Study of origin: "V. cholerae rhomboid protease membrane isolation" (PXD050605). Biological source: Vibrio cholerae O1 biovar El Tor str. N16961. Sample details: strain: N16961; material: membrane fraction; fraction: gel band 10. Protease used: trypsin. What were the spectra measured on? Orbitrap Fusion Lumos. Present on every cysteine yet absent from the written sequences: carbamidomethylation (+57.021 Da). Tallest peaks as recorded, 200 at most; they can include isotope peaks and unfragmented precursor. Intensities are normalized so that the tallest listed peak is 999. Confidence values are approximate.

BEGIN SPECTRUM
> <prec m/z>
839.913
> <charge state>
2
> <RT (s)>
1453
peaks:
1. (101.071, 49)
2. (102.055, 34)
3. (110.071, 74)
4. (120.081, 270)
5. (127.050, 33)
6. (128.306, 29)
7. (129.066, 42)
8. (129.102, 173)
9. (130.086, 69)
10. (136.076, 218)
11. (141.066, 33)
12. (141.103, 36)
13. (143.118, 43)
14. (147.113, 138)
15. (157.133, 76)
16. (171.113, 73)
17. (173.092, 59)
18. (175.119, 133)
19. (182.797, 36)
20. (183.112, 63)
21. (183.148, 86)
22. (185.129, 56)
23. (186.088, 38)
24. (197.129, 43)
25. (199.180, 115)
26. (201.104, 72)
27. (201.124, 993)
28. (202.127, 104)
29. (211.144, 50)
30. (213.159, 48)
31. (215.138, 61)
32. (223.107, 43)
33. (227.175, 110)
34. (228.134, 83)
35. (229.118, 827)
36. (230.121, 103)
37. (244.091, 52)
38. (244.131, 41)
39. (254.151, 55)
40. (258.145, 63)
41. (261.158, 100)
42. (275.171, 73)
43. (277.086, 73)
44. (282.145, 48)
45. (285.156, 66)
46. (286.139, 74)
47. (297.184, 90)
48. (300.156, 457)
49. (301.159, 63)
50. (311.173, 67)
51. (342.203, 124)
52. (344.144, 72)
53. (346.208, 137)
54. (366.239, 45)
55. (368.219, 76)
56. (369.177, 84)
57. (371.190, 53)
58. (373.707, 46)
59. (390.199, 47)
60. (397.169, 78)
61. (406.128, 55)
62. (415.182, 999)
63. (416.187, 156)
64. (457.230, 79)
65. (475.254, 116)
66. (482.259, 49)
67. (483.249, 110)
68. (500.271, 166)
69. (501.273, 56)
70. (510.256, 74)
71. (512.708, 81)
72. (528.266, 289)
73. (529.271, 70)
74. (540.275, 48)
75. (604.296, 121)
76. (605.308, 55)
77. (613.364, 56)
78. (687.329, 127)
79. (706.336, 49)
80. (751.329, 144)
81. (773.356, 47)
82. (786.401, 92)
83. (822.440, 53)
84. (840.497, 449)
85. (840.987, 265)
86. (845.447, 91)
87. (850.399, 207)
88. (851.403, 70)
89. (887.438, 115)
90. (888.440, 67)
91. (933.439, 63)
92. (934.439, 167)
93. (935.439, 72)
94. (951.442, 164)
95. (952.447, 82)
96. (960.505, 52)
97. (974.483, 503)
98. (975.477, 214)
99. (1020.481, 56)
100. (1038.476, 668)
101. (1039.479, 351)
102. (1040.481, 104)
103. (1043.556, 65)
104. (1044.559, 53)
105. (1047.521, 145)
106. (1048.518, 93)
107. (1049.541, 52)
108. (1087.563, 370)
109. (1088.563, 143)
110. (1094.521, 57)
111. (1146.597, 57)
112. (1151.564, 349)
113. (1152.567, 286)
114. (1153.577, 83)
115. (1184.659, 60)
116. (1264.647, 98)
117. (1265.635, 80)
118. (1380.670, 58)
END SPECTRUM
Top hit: DLADILSTVM[Oxidation]EEAQK
Conf.: 0.99
PTMs: oxidation on M10; Theoretical neutral mass: 1677.8131 Da; Explained intensity: 64%; Backbone bonds with an ion: 13 of 14; Source protein: Methyl-accepting chemotaxis protein (VC_1403, Q9KS57); Position in protein: 536-550; Residues whose order the peaks leave open: D1-L2
Peak labels:
* 147.113 = y1
* 275.171 = y2
* 346.208 = y3
* 475.254 = y4
* 604.296 = y5
* 751.329 = y6
* 850.399 = y7
* 951.442 = y8
* 1038.476 = y9
* 1151.564 = y10
* 1264.647 = y11
* 229.118 = b2
* 300.156 = b3
* 415.182 = b4
* 528.266 = b5
* 129.102 = y1-H2O
* 130.086 = y1-NH3
* 258.145 = y2-NH3
* 687.329 = y6-CH4SO
* 786.401 = y7-CH4SO
* 933.439 = y8-H2O
* 974.483 = y9-CH4SO
* 1087.563 = y10-CH4SO
* 282.145 = b3-H2O
* 397.169 = b4-H2O
* 510.256 = b5-H2O
* 201.124 = a2
* 500.271 = a5
* 157.133 = int. LA-CO
* 185.129 = int. LA
* 199.180 = int. IL-CO
* 227.175 = int. IL
* 277.086 = int. M[Oxidation]E
* 342.203 = int. DIL
* 406.128 = int. M[Oxidation]EE
* 101.071 = imm. Q
* 102.055 = imm. E
* 202.127 = a2 iso1
* 230.121 = b2 iso1
* 301.159 = b3 iso1
* 416.187 = b4 iso1
* 501.273 = a5 iso1
* 529.271 = b5 iso1
* 851.403 = y7 iso1
* 952.447 = y8 iso1
* 1039.479 = y9 iso1
* 1040.481 = y9 iso2
* 1088.563 = y10-CH4SO iso1
* 1152.567 = y10 iso1
* 1153.577 = y10 iso2